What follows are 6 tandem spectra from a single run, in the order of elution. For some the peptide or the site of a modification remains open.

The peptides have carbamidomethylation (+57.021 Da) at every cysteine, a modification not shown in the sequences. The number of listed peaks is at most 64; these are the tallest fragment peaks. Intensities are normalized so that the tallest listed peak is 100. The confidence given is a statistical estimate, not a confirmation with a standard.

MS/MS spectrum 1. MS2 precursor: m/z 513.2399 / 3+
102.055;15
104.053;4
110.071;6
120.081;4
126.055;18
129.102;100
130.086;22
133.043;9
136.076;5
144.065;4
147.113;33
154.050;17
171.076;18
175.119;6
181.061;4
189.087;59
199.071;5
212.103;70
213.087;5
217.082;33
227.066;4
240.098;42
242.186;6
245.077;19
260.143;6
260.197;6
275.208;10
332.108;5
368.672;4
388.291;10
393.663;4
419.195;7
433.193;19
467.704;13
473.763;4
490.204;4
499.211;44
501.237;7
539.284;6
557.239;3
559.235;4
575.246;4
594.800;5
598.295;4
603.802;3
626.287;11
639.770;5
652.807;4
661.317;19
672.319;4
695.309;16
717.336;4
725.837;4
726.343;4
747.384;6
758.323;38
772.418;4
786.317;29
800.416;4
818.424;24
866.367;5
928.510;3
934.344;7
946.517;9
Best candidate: SEDEMKAS(+27.99)EDLKK, probability 85%
Formula: C62H104N16O27S
Monoisotopic mass: 1536.6978 Da
Precursor error: +0.1 ppm
Protein match: Myoglobin (MB, P02144)
Precursor neutral mass: 1536.698 Da
Labelled peaks:
102.055;15 <imm E>
104.053;4 <imm M>
110.071;6 <none>
120.081;4 <none>
126.055;18 <none>
129.102;100 <y1-H2O>
130.086;22 <y1-NH3>
133.043;9 <none>
136.076;5 <none>
144.065;4 <none>
147.113;33 <y1>
154.050;17 <none>
171.076;18 <none>
175.119;6 <none>
181.061;4 <none>
189.087;59 <a2>
199.071;5 <b2-H2O>
212.103;70 <none>
213.087;5 <none>
217.082;33 <b2>
227.066;4 <none>
240.098;42 <none>
242.186;6 <none>
245.077;19 <none>
260.143;6 <none>
260.197;6 <none>
275.208;10 <y2>
332.108;5 <b3>
368.672;4 <none>
388.291;10 <y3>
393.663;4 <none>
419.195;7 <none>
433.193;19 <none>
467.704;13 <none>
473.763;4 <y8²⁺>
490.204;4 <none>
499.211;44 <none>
501.237;7 <none>
539.284;6 <y9²⁺>
557.239;3 <none>
559.235;4 <none>
575.246;4 <none>
594.800;5 <y10-H2O²⁺>
598.295;4 <none>
603.802;3 <y10²⁺>
626.287;11 <none>
639.770;5 <none>
652.807;4 <y11-NH3²⁺>
661.317;19 <y11²⁺>
672.319;4 <none>
695.309;16 <none>
717.336;4 <none>
725.837;4 <y12²⁺>
726.343;4 <y12²⁺ iso1>
747.384;6 <y6>
758.323;38 <none>
772.418;4 <none>
786.317;29 <none>
800.416;4 <y7-H2O>
818.424;24 <y7>
866.367;5 <none>
928.510;3 <y8-H2O>
934.344;7 <none>
946.517;9 <y8>

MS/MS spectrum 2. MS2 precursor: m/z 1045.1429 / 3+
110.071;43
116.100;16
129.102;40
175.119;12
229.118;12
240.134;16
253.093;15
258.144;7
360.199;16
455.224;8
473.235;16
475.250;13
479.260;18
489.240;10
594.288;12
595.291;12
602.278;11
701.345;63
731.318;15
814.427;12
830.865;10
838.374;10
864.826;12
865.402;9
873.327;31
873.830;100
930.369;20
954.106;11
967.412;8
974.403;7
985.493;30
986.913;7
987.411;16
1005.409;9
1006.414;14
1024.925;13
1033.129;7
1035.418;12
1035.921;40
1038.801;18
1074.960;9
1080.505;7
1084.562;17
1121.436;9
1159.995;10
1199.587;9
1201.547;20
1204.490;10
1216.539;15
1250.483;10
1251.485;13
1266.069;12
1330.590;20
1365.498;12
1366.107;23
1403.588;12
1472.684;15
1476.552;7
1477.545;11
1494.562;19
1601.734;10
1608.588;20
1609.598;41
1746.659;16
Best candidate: GSEKAEEGGETEAQKEGSEDVGNLPEAQEK at M+1, probability 99%
Formula: C126H202N36O57
Monoisotopic mass: 3131.4015 Da
Protein match: SH3 domain-binding glutamic acid-rich protein (SH3BGR, P55822)
Precursor neutral mass: 3132.407 Da (M+1 peak)
Labelled peaks:
110.071;43 <none>
116.100;16 <none>
129.102;40 <y1-H2O>
175.119;12 <none>
229.118;12 <none>
240.134;16 <none>
253.093;15 <none>
258.144;7 <y2-H2O>
360.199;16 <none>
455.224;8 <b5-H2O>
473.235;16 <b5>
475.250;13 <y4>
479.260;18 <none>
489.240;10 <none>
594.288;12 <none>
595.291;12 <none>
602.278;11 <b6>
701.345;63 <y6>
731.318;15 <b7>
814.427;12 <y7>
830.865;10 <b16²⁺>
838.374;10 <none>
864.826;12 <none>
865.402;9 <none>
873.327;31 <none>
873.830;100 <none>
930.369;20 <none>
954.106;11 <none>
967.412;8 <b19²⁺>
974.403;7 <b10>
985.493;30 <y9>
986.913;7 <none>
987.411;16 <none>
1005.409;9 <none>
1006.414;14 <none>
1024.925;13 <b20²⁺>
1033.129;7 <none>
1035.418;12 <none>
1035.921;40 <none>
1038.801;18 <parent-H2O³⁺>
1074.960;9 <none>
1080.505;7 <none>
1084.562;17 <y10>
1121.436;9 <none>
1159.995;10 <b23²⁺>
1199.587;9 <y11>
1201.547;20 <y23²⁺>
1204.490;10 <b12>
1216.539;15 <b24²⁺>
1250.483;10 <none>
1251.485;13 <none>
1266.069;12 <y24²⁺>
1330.590;20 <y25²⁺>
1365.498;12 <none>
1366.107;23 <y26²⁺>
1403.588;12 <b14>
1472.684;15 <y14>
1476.552;7 <none>
1477.545;11 <none>
1494.562;19 <none>
1601.734;10 <y15>
1608.588;20 <none>
1609.598;41 <none>
1746.659;16 <none>

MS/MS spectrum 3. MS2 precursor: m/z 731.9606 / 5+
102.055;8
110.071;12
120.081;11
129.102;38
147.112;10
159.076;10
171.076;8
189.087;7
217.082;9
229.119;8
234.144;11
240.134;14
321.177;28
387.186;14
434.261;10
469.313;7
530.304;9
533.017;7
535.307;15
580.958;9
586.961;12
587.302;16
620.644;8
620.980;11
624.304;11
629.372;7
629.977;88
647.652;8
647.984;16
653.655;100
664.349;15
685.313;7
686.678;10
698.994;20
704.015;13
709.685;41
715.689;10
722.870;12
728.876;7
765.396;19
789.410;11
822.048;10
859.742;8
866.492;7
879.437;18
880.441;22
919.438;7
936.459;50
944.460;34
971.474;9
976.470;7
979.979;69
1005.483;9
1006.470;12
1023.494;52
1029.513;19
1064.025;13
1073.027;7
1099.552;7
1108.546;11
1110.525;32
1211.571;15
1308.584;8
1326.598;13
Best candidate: KQVLPHSAEESHLSSQEAVSALDTSSGNTETLSSK at M+1, probability 99%
Formula: C151H248N44O61
Monoisotopic mass: 3653.7657 Da
Protein match: Cardiomyopathy-associated protein 5 (CMYA5, Q8N3K9)
Precursor neutral mass: 3654.767 Da (M+1 peak)
Labelled peaks:
102.055;8 <imm E>
110.071;12 <imm H>
120.081;11 <b2-H2O²⁺>
129.102;38 <y1-H2O>
147.112;10 <y1>
159.076;10 <int SA>
171.076;8 <int TS-H2O>
189.087;7 <int TS>
217.082;9 <int ES>
229.119;8 <int LD>
234.144;11 <y2>
240.134;14 <b2-NH3>
321.177;28 <y3>
387.186;14 <int EAVS>
434.261;10 <y4>
469.313;7 <b4>
530.304;9 <none>
533.017;7 <none>
535.307;15 <y5>
580.958;9 <none>
586.961;12 <b16³⁺>
587.302;16 <none>
620.644;8 <none>
620.980;11 <none>
624.304;11 <none>
629.372;7 <none>
629.977;88 <b17³⁺>
647.652;8 <none>
647.984;16 <none>
653.655;100 <b18³⁺>
664.349;15 <y6>
685.313;7 <none>
686.678;10 <b19³⁺>
698.994;20 <none>
704.015;13 <none>
709.685;41 <none>
715.689;10 <b20³⁺>
722.870;12 <none>
728.876;7 <b13²⁺>
765.396;19 <y7>
789.410;11 <none>
822.048;10 <none>
859.742;8 <none>
866.492;7 <none>
879.437;18 <y8>
880.441;22 <y8 iso1>
919.438;7 <y9-NH3>
936.459;50 <y9>
944.460;34 <b17²⁺>
971.474;9 <b18-NH3²⁺>
976.470;7 <none>
979.979;69 <b18²⁺>
1005.483;9 <y10-H2O>
1006.470;12 <y10-NH3>
1023.494;52 <y10>
1029.513;19 <b19²⁺>
1064.025;13 <b20-H2O²⁺>
1073.027;7 <b20²⁺>
1099.552;7 <b21-H2O²⁺>
1108.546;11 <b21²⁺>
1110.525;32 <y11>
1211.571;15 <y12>
1308.584;8 <y13-H2O>
1326.598;13 <y13>

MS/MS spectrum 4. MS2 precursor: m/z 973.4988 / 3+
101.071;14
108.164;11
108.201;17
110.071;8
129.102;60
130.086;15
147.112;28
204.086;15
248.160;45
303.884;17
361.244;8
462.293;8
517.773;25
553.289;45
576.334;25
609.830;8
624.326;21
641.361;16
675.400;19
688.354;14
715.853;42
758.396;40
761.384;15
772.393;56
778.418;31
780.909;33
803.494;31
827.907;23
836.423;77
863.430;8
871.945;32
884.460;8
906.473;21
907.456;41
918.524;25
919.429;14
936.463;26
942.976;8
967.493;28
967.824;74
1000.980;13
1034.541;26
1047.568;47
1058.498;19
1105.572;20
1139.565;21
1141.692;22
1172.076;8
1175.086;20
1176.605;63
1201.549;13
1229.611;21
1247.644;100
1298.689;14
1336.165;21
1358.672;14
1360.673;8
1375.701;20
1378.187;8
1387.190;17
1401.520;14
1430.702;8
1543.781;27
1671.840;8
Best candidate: KALQEAHQQALD(-18.01)DLQAEEDKVNTLTK, probability 45% / KALQEAHQQALDD(-18.01)LQAEEDKVNTLTK, probability 45%
The doubt is over which residue is modified.
Protein match: Myosin-7 (MYH7, P12883)
Precursor neutral mass: 2917.475 Da
Labelled peaks under the best match:
101.071;14 <imm Q>
108.164;11 <none>
108.201;17 <none>
110.071;8 <imm H>
129.102;60 <y1-H2O>
130.086;15 <y1-NH3>
147.112;28 <y1>
204.086;15 <none>
248.160;45 <y2>
303.884;17 <none>
361.244;8 <y3>
462.293;8 <y4>
517.773;25 <b9²⁺>
553.289;45 <b10²⁺>
576.334;25 <y5>
609.830;8 <b11²⁺>
624.326;21 <y11²⁺>
641.361;16 <b6>
675.400;19 <y6>
688.354;14 <y12²⁺>
715.853;42 <b13²⁺>
758.396;40 <none>
761.384;15 <none>
772.393;56 <b14²⁺>
778.418;31 <b7>
780.909;33 <none>
803.494;31 <y7>
827.907;23 <b15-NH3²⁺>
836.423;77 <b15²⁺>
863.430;8 <b16-NH3²⁺>
871.945;32 <b16²⁺>
884.460;8 <none>
906.473;21 <b8>
907.456;41 <y16²⁺>
918.524;25 <y8>
919.429;14 <none>
936.463;26 <b17²⁺>
942.976;8 <y17²⁺>
967.493;28 <parent-H2O³⁺>
967.824;74 <parent-NH3³⁺>
1000.980;13 <b18²⁺>
1034.541;26 <b9>
1047.568;47 <y9>
1058.498;19 <b19²⁺>
1105.572;20 <b10>
1139.565;21 <y20²⁺>
1141.692;22 <none>
1172.076;8 <b21²⁺>
1175.086;20 <y21²⁺>
1176.605;63 <y10>
1201.549;13 <none>
1229.611;21 <none>
1247.644;100 <y11>
1298.689;14 <none>
1336.165;21 <b24²⁺>
1358.672;14 <y12-NH3>
1360.673;8 <none>
1375.701;20 <y12>
1378.187;8 <b25-NH3²⁺>
1387.190;17 <y25-NH3²⁺>
1401.520;14 <none>
1430.702;8 <b13>
1543.781;27 <b14>
1671.840;8 <b15>

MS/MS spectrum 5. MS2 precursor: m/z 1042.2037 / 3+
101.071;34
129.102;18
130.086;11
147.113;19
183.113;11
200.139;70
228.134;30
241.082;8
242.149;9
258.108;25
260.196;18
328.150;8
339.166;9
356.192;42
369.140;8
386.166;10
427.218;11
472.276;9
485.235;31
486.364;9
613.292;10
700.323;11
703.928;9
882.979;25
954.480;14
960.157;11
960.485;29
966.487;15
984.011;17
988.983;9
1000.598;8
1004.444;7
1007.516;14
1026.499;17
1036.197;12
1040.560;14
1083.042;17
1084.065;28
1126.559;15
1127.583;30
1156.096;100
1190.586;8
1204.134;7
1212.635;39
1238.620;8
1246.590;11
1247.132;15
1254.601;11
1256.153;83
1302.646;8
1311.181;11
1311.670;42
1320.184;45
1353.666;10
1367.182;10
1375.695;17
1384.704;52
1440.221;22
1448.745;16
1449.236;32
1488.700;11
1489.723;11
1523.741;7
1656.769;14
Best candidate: NLQEQSLGSSLSDNEDRIHKQEELIIK at M+1, probability 99%
Formula: C131H219N39O49
Monoisotopic mass: 3122.5844 Da
Protein match: Coiled-coil domain-containing protein 141 (CCDC141, Q6ZP82)
Precursor neutral mass: 3123.589 Da (M+1 peak)
Labelled peaks:
101.071;34 <imm Q>
129.102;18 <y1-H2O>
130.086;11 <y1-NH3>
147.113;19 <y1>
183.113;11 <none>
200.139;70 <a2>
228.134;30 <b2>
241.082;8 <none>
242.149;9 <int LQ>
258.108;25 <int QE>
260.196;18 <y2>
328.150;8 <none>
339.166;9 <b3-NH3>
356.192;42 <b3>
369.140;8 <none>
386.166;10 <int QEQ>
427.218;11 <none>
472.276;9 <none>
485.235;31 <b4>
486.364;9 <y4>
613.292;10 <b5>
700.323;11 <b6>
703.928;9 <y11²⁺>
882.979;25 <y14²⁺>
954.480;14 <none>
960.157;11 <none>
960.485;29 <none>
966.487;15 <none>
984.011;17 <y16²⁺>
988.983;9 <none>
1000.598;8 <y8>
1004.444;7 <none>
1007.516;14 <none>
1026.499;17 <none>
1036.197;12 <parent-NH3³⁺>
1040.560;14 <y17²⁺>
1083.042;17 <none>
1084.065;28 <y18²⁺>
1126.559;15 <none>
1127.583;30 <y19²⁺>
1156.096;100 <y20²⁺>
1190.586;8 <b21²⁺>
1204.134;7 <y21-NH3²⁺>
1212.635;39 <y21²⁺>
1238.620;8 <none>
1246.590;11 <b22-NH3²⁺>
1247.132;15 <none>
1254.601;11 <none>
1256.153;83 <y22²⁺>
1302.646;8 <none>
1311.181;11 <y23-H2O²⁺>
1311.670;42 <y23-NH3²⁺>
1320.184;45 <y23²⁺>
1353.666;10 <none>
1367.182;10 <none>
1375.695;17 <y24-H2O²⁺>
1384.704;52 <y24²⁺>
1440.221;22 <y25-NH3²⁺>
1448.745;16 <y25²⁺>
1449.236;32 <y25²⁺ iso1>
1488.700;11 <none>
1489.723;11 <none>
1523.741;7 <none>
1656.769;14 <none>

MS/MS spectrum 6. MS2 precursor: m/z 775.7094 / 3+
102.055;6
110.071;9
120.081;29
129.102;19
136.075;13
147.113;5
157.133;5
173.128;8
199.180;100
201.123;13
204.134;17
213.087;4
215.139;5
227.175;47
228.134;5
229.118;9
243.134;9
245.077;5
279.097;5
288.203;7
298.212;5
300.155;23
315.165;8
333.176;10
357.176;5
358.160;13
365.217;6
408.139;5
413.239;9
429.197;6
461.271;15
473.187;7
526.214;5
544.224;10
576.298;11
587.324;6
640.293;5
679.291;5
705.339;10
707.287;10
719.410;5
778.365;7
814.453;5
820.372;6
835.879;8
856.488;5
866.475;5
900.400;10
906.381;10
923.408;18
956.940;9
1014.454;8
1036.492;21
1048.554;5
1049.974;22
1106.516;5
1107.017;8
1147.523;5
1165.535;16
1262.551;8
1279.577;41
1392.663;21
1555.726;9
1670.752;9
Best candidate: ILADLEDYLNELW(+31.99)EDKEGK, probability 90%
Formula: C103H157N23O38
Monoisotopic mass: 2324.1060 Da
Precursor error: +0.2 ppm
Precursor neutral mass: 2324.106 Da
Labelled peaks:
102.055;6 <imm E>
110.071;9 <none>
120.081;29 <none>
129.102;19 <y1-H2O>
136.075;13 <imm Y>
147.113;5 <y1>
157.133;5 <none>
173.128;8 <none>
199.180;100 <a2>
201.123;13 <int DL-CO>
204.134;17 <y2>
213.087;4 <none>
215.139;5 <int LE-CO>
227.175;47 <b2>
228.134;5 <int LN>
229.118;9 <int DL>
243.134;9 <int LE>
245.077;5 <int ED>
279.097;5 <int DY>
288.203;7 <none>
298.212;5 <b3>
300.155;23 <int LAD>
315.165;8 <y3-H2O>
333.176;10 <y3>
357.176;5 <int LNE>
358.160;13 <int DLE>
365.217;6 <none>
408.139;5 <int EDY>
413.239;9 <b4>
429.197;6 <int ADLE>
461.271;15 <y4>
473.187;7 <int DLED>
526.214;5 <none>
544.224;10 <none>
576.298;11 <y5>
587.324;6 <none>
640.293;5 <y10²⁺>
679.291;5 <none>
705.339;10 <y6>
707.287;10 <none>
719.410;5 <none>
778.365;7 <y12²⁺>
814.453;5 <none>
820.372;6 <none>
835.879;8 <y13²⁺>
856.488;5 <none>
866.475;5 <none>
900.400;10 <y14²⁺>
906.381;10 <y7-NH3>
923.408;18 <y7>
956.940;9 <y15²⁺>
1014.454;8 <y16²⁺>
1036.492;21 <y8>
1048.554;5 <none>
1049.974;22 <y17²⁺>
1106.516;5 <y18²⁺>
1107.017;8 <y18²⁺ iso1>
1147.523;5 <y9-H2O>
1165.535;16 <y9>
1262.551;8 <y10-NH3>
1279.577;41 <y10>
1392.663;21 <y11>
1555.726;9 <y12>
1670.752;9 <y13>

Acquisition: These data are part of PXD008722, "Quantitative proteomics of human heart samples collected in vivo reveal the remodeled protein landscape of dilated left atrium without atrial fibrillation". Organism: Homo sapiens. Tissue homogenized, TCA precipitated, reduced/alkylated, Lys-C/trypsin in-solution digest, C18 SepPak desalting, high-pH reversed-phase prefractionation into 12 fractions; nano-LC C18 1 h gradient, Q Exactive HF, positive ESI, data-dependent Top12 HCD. Sample details: material: right atrium biopsy; clinical group: mitral valve regurgitation; fraction: 4. The protease used was trypsin. Fragmentation by HCD.